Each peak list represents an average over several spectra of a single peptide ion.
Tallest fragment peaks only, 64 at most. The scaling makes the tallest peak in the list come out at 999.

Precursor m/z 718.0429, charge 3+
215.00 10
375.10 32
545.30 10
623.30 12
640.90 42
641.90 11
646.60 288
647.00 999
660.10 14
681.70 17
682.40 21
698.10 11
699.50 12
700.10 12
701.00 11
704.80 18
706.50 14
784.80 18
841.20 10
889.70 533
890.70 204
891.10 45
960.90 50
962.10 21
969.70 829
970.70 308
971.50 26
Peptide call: TIC[+57.0215]PLC[+57.0215]NTTELLLHIPEK
Conf.: secure
Formula: C94H158N24O29S2
Calculated monoisotopic mass: 2151.1068 Da
Share of listed intensity explained: 47%
Source protein: Protein piccolo (Pclo, Q9JKS6)
Residues: 521-538
Organism: Rattus norvegicus
Order taken from the database: T1-I2, P4-K18
Annotation: {"889.70": "y15++", "969.70": "y16++", "646.60": "y16+++", "375.10": "b3"}

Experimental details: The sample under study is from Rattus norvegicus. Dissociation method: CID. Low-resolution MS/MS; allow 0.5 m/z on fragment masses.